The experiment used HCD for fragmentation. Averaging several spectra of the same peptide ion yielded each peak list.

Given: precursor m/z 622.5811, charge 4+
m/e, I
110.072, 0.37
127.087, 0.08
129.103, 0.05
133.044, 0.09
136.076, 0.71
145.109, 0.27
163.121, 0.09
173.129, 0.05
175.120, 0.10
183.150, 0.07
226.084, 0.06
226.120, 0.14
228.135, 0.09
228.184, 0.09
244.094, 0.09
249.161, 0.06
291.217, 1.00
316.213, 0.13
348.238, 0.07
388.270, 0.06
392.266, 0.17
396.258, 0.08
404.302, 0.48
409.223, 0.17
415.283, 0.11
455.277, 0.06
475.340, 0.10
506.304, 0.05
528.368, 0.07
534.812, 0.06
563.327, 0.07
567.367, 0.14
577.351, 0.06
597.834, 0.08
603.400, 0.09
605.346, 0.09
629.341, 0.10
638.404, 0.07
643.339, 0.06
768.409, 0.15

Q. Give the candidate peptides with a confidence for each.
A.
* [iTRAQ4plex]-K[iTRAQ4plex]IFNYGGGC[Carbamidomethyl]LNNEEGAALK[iTRAQ4plex] 0.99

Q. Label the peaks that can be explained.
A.
  291.217 y1
  404.302 y2
  475.340 y3
  603.400 y5
  396.258 b4(2+)
  506.304 b6(2+)
  534.812 b7(2+)
  563.327 b8(2+)
  643.339 b9(2+)
  528.368 y4-18
  226.084 int NE-18
  228.135 int LN
  244.094 int NE
  133.044 immonium C(cam)
  136.076 immonium Y
  145.109 cleaved tag